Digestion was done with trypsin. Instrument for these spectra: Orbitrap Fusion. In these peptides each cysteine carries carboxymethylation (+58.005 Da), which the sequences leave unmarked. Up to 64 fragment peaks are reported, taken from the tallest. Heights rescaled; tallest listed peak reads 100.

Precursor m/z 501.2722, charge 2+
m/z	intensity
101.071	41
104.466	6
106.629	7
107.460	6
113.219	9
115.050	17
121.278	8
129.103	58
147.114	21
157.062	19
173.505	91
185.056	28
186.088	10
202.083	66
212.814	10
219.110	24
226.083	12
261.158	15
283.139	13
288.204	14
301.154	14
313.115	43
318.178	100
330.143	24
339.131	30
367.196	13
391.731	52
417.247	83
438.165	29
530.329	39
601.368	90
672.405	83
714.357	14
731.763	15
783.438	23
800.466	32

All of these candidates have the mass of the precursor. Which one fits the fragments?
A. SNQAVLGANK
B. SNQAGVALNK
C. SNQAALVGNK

Result: C, SNQAALVGNK. Number of matched b and y ions: 7 for A, 7 for B and 10 for C.

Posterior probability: 0.99
Annotation: y1 +K at 147.114; y2 +N at 261.158; y3 +G at 318.178; y4 +V at 417.247; y5 +L at 530.329; y6 +A at 601.368; y7 +A at 672.405; y8 +Q at 800.466; b2 +SN at 202.083; b3 +Q at 330.143; y1-H2O at 129.103; y3-NH3 at 301.154; y8-NH3 at 783.438; b2-NH3 at 185.056; b3-NH3 at 313.115; imm Q at 101.071